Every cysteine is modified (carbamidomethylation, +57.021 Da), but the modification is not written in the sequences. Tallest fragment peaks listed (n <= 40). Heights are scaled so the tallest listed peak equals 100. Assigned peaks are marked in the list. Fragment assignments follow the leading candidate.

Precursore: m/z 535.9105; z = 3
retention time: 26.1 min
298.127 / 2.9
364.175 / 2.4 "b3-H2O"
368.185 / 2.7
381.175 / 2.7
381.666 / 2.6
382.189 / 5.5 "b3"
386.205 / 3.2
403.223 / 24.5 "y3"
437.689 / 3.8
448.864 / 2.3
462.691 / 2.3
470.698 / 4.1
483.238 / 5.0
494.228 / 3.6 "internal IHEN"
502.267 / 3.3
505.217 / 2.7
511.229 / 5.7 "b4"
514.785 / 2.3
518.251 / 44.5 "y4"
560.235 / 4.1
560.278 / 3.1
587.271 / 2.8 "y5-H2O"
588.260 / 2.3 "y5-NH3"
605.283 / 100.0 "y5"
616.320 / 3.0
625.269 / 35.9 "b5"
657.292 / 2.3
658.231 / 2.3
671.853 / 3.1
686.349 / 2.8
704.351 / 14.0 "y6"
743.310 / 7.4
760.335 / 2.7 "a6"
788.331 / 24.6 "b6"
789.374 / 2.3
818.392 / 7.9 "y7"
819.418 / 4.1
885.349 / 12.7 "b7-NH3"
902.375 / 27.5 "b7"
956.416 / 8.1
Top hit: MIHENYNVSDLDR (0.99)
Modifications: none
Formula: C67H104N20O24S
Monoisotopic mass: 1604.7253 Da
Intensity explained: 79%
Neutral mass: 1604.710 Da
Stretches of unproven order: M1-H3, L11-R13

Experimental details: Proteins were subjected to digestion with trypsin.